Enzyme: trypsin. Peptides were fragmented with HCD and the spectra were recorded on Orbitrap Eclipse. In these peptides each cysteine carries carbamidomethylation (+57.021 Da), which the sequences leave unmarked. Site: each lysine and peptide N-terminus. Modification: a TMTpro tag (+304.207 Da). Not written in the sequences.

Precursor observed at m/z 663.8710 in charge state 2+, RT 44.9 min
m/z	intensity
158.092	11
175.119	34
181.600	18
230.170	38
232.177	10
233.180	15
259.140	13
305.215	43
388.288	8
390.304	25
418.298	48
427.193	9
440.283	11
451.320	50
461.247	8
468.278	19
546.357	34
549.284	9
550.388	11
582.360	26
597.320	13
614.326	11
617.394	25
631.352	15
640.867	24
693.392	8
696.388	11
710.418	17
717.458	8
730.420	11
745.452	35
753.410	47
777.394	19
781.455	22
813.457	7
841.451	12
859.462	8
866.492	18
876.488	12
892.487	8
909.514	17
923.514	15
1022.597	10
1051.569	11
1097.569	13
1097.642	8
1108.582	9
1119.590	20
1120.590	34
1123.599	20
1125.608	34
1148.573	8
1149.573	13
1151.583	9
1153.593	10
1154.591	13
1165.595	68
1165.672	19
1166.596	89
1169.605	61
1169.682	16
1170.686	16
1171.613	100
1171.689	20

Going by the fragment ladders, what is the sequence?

Precursor neutral mass is 1325.727 Da (m/z 663.8710, charge state 2+).

Take water plus a proton (19.018) as the start and read the y series from the C-terminus:
y1 175.119: +156.101 = R
y? 461.247: +286.128 = a stretch that the mass alone does not identify
y? 631.352: +170.105 = a mass that would fit A + V, or G + L/I
y? 730.420: +99.068 = V
y? 859.462: +129.042 = maybe E
From: last y ion; to: whole peptide (MH+); difference: 467.27 = Y with the terminal +304.21

In the b series, reading runs from the N-terminus and begins at a proton (1.007):
b1 468.278: +467.271 = Y with the terminal +304.21
b2 597.320: +129.042 = maybe E
b3 696.388: +99.068 = V
b4 753.410: +57.022 = G
b5 866.492: +113.082 = L/I
b6 923.514: +57.022 = G
b7 1051.569: +128.055 = Q
What is left from the last b ion to MH+ less water: 257.16 = a mass that would fit R + T

From b 1051.569, y 175.119 and the neutral mass: 101.05 = T

Together the steps give Y<129.042>VGLGQTR, with each open stretch written as its mass. L = Leu or Ile.

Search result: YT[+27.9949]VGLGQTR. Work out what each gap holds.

The gap of 129.042 is T[+27.9949], calculated 129.043.
Whole peptide: calculated 1325.726 Da, measured 1325.727.

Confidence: 90%
Identified fragments:
  175.119 y1
  461.247 y4
  631.352 y6
  730.420 y7
  859.462 y8
  468.278 b1
  597.320 b2
  696.388 b3
  753.410 b4
  866.492 b5
  923.514 b6
  1051.569 b7
  158.092 y1-NH3
  259.140 y2-NH3
  614.326 y6-NH3
  841.451 y8-H2O
  440.283 a1
  305.215 whole tag